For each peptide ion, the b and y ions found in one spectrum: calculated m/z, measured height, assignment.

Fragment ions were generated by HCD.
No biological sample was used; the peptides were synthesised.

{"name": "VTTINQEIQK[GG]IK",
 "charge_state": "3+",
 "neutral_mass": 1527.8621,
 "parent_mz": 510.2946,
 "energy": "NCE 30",
 "ions": [[147.113,290,"y(1)"],[201.123,490,"b(2)"],[260.197,200,"y(2)"],[302.171,50,"b(3)"],[315.700,40,"y(4)^2+"],[372.242,60,"y(5)^2+"],[415.255,50,"b(4)"],[500.793,40,"y(7)^2+"],[502.335,540,"y(3)"],[529.298,120,"b(5)"],[557.814,300,"y(8)^2+"],[630.393,1000,"y(4)"],[657.357,160,"b(6)"],[664.880,150,"y(10)^2+"],[715.404,180,"y(11)^2+"],[743.477,800,"y(5)"],[786.399,110,"b(7)"],[872.520,430,"y(6)"],[1000.579,200,"y(7)"],[1114.621,420,"y(8)"],[1227.706,40,"y(9)"]]}

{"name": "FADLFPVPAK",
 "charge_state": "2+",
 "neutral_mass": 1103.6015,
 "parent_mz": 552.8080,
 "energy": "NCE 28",
 "ions": [[147.113,60,"y(1)"],[218.150,30,"y(2)"],[219.113,580,"b(2)"],[315.203,1000,"y(3)"],[329.700,20,"y(6)^2+"],[334.140,870,"b(3)"],[414.271,40,"y(4)"],[447.224,240,"b(4)"],[511.324,980,"y(5)"],[594.292,140,"b(5)"],[658.392,710,"y(6)"],[691.345,20,"b(6)"],[771.476,230,"y(7)"],[790.413,40,"b(7)"],[886.503,880,"y(8)"],[957.540,250,"y(9)"]]}

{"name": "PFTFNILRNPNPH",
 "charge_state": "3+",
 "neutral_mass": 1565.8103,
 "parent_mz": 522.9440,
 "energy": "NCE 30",
 "ions": [[156.077,220,"y(1)"],[245.128,290,"b(2)"],[253.130,790,"y(2)"],[346.176,70,"b(3)"],[464.225,140,"y(4)"],[537.794,150,"y(9)^2+"],[552.303,210,"b(9)^2+"],[607.287,90,"b(5)"],[611.328,200,"y(10)^2+"],[657.851,240,"b(11)^2+"],[661.852,1000,"y(11)^2+"],[735.386,880,"y(12)^2+"],[847.453,150,"y(7)"]]}

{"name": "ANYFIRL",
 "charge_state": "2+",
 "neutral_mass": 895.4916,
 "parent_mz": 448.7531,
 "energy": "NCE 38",
 "ions": [[132.102,220,"y(1)"],[186.087,620,"b(2)"],[288.203,830,"y(2)"],[349.151,60,"b(3)"],[401.287,1000,"y(3)"],[548.355,960,"y(4)"],[711.419,730,"y(5)"],[825.462,80,"y(6)"]]}

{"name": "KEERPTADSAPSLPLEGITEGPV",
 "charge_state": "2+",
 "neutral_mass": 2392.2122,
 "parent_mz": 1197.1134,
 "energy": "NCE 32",
 "ions": [[215.139,1000,"y(2)"],[272.160,740,"y(3)"],[401.203,260,"y(4)"],[502.251,440,"y(5)"],[543.289,180,"b(4)"],[615.335,50,"y(6)"],[635.307,50,"b(12)^2+"],[672.356,110,"y(7)"],[691.849,150,"b(13)^2+"],[740.376,310,"b(14)^2+"],[741.389,120,"b(6)"],[796.918,120,"b(15)^2+"],[801.399,100,"y(8)"],[812.426,70,"b(7)"],[861.439,190,"b(16)^2+"],[889.950,370,"b(17)^2+"],[927.453,460,"b(8)"],[946.492,330,"b(18)^2+"],[997.015,220,"b(19)^2+"],[1011.536,670,"y(10)"],[1014.485,90,"b(9)"],[1061.537,310,"b(20)^2+"],[1085.522,470,"b(10)"],[1090.047,250,"b(21)^2+"],[1124.620,60,"y(11)"],[1269.607,70,"b(12)"],[1308.705,120,"y(13)"],[1382.691,500,"b(13)"]]}

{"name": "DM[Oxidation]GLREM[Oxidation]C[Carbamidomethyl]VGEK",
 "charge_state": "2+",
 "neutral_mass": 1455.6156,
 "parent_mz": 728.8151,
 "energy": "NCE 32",
 "ions": [[147.113,786,"y(1)"],[263.070,155,"b(2)"],[276.155,202,"y(2)"],[320.091,119,"b(3)"],[333.177,1000,"y(3)"],[432.245,202,"y(4)"],[433.175,95,"b(4)"],[513.196,107,"b(8)^2+"],[589.276,107,"b(5)"],[592.276,143,"y(5)"],[597.784,155,"y(10)^2+"],[671.302,619,"y(11)^2+"],[718.319,83,"b(6)"],[739.311,71,"y(6)"],[865.354,107,"b(7)"],[868.354,83,"y(7)"],[1024.455,48,"y(8)"],[1025.385,131,"b(8)"],[1124.453,131,"b(9)"],[1181.475,131,"b(10)"],[1194.561,48,"y(10)"],[1310.517,167,"b(11)"]]}

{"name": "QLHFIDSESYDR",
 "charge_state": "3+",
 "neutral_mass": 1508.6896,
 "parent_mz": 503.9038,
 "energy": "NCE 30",
 "ions": [[175.119,230,"y(1)"],[227.108,30,"y(3)^2+"],[263.642,20,"b(4)^2+"],[270.624,50,"y(4)^2+"],[290.146,200,"y(2)"],[377.698,30,"b(6)^2+"],[379.209,150,"b(3)"],[421.214,10,"b(7)^2+"],[436.175,20,"y(7)^2+"],[453.209,320,"y(3)"],[526.277,140,"b(4)"],[540.241,1000,"y(4)"],[634.781,20,"y(10)^2+"],[639.361,50,"b(5)"],[669.284,180,"y(5)"],[754.388,60,"b(6)"],[756.316,180,"y(6)"],[841.420,50,"b(7)"],[871.343,160,"y(7)"],[970.463,20,"b(8)"],[984.427,20,"y(8)"],[1131.495,20,"y(9)"]]}

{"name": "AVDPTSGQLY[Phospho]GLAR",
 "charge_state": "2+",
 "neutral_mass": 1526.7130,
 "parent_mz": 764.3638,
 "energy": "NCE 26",
 "ions": [[171.113,60,"b(2)"],[175.119,20,"y(1)"],[246.156,20,"y(2)"],[286.140,80,"b(3)"],[416.262,40,"y(4)"],[484.240,20,"b(5)"],[571.272,20,"b(6)"],[573.271,30,"y(10)^2+"],[621.798,1000,"y(11)^2+"],[628.294,10,"b(7)"],[659.291,60,"y(5)"],[679.311,420,"y(12)^2+"],[756.352,20,"b(8)"],[772.375,70,"y(6)"],[869.436,10,"b(9)"],[900.434,10,"y(7)"],[957.455,120,"y(8)"],[1044.487,100,"y(9)"],[1112.466,10,"b(10)"],[1145.535,40,"y(10)"],[1242.588,100,"y(11)"],[1357.615,40,"y(12)"]]}

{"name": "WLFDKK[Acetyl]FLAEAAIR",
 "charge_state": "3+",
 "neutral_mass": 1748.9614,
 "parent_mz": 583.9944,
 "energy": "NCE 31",
 "ions": [[175.119,150,"y(1)"],[288.203,50,"y(2)"],[300.171,190,"b(2)"],[359.240,160,"y(3)"],[430.277,410,"y(4)"],[430.737,10,"b(6)^2+"],[504.271,50,"b(7)^2+"],[559.320,490,"y(5)"],[594.859,190,"y(10)^2+"],[630.357,1000,"y(6)"],[652.372,180,"y(11)^2+"],[690.361,100,"b(5)"],[725.906,690,"y(12)^2+"],[743.441,430,"y(7)"],[782.448,270,"y(13)^2+"],[860.466,70,"b(6)"],[890.509,560,"y(8)"],[1007.535,100,"b(7)"],[1060.615,260,"y(9)"],[1120.619,20,"b(8)"],[1188.710,10,"y(10)"]]}

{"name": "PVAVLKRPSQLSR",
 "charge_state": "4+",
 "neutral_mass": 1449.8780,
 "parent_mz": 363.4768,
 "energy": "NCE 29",
 "ions": [[175.119,210,"y(1)"],[188.121,20,"y(3)^2+"],[197.128,340,"b(2)"],[255.510,20,"b(7)^3+"],[262.151,650,"y(2)"],[268.166,640,"b(3)"],[316.871,20,"b(9)^3+"],[359.557,20,"b(10)^3+"],[362.224,70,"y(9)^3+"],[367.234,350,"b(4)"],[375.235,500,"y(3)"],[382.761,10,"b(7)^2+"],[395.247,110,"y(10)^3+"],[418.926,280,"y(11)^3+"],[422.243,330,"y(7)^2+"],[451.949,130,"y(12)^3+"],[474.803,60,"b(9)^2+"],[480.318,30,"b(5)"],[486.291,1000,"y(8)^2+"],[503.294,20,"y(4)"],[538.832,40,"b(10)^2+"],[542.833,910,"y(9)^2+"],[590.326,20,"y(5)"],[592.367,570,"y(10)^2+"],[627.886,410,"y(11)^2+"],[687.378,180,"y(6)"]]}

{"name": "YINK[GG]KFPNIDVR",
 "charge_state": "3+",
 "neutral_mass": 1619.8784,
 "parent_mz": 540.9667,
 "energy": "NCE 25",
 "ions": [[175.119,10,"y(1)"],[274.187,310,"y(2)"],[277.155,140,"b(2)"],[357.201,160,"y(6)^2+"],[381.219,10,"b(5)^2+"],[389.214,50,"y(3)"],[391.198,20,"b(3)"],[430.735,40,"y(7)^2+"],[454.753,90,"b(6)^2+"],[494.782,50,"y(8)^2+"],[502.298,50,"y(4)"],[503.279,110,"b(7)^2+"],[560.301,30,"b(8)^2+"],[615.851,120,"y(9)^2+"],[616.341,120,"y(5)"],[616.843,20,"b(9)^2+"],[633.336,40,"b(4)"],[672.873,1000,"y(10)^2+"],[674.356,180,"b(10)^2+"],[713.394,270,"y(6)"],[729.415,140,"y(11)^2+"],[761.430,30,"b(5)"],[860.462,60,"y(7)"],[908.499,70,"b(6)"],[988.557,40,"y(8)"]]}

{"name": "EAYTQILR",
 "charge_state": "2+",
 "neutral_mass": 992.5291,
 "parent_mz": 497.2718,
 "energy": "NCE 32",
 "ions": [[175.119,380,"y(1)"],[201.087,210,"b(2)"],[265.176,20,"y(4)^2+"],[288.203,440,"y(2)"],[315.700,70,"y(5)^2+"],[364.150,30,"b(3)"],[397.232,50,"y(6)^2+"],[401.287,640,"y(3)"],[529.346,770,"y(4)"],[630.393,1000,"y(5)"],[793.457,570,"y(6)"],[864.494,70,"y(7)"]]}

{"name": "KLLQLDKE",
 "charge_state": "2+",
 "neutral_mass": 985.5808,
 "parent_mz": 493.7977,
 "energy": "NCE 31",
 "ions": [[148.060,369,"y(1)"],[242.186,184,"b(2)"],[276.155,605,"y(2)"],[391.182,316,"y(3)"],[483.329,79,"b(4)"],[504.266,421,"y(4)"],[596.413,158,"b(5)"],[632.325,237,"y(5)"],[711.440,605,"b(6)"],[745.409,1000,"y(6)"],[839.535,184,"b(7)"],[858.493,658,"y(7)"]]}

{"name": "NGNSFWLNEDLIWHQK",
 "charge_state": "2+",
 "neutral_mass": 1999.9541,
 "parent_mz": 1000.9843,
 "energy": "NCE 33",
 "ions": [[147.113,60,"y(1)"],[172.072,230,"b(2)"],[275.171,260,"y(2)"],[286.115,300,"b(3)"],[373.147,370,"b(4)"],[412.230,990,"y(3)"],[520.215,100,"b(5)"],[598.310,1000,"y(4)"],[706.294,140,"b(6)"],[711.394,280,"y(5)"],[741.380,80,"y(11)^2+"],[819.378,110,"b(7)"],[824.478,260,"y(6)"],[939.505,210,"y(7)"],[1068.547,190,"y(8)"],[1182.590,770,"y(9)"],[1295.674,710,"y(10)"],[1481.754,490,"y(11)"],[1628.822,110,"y(12)"]]}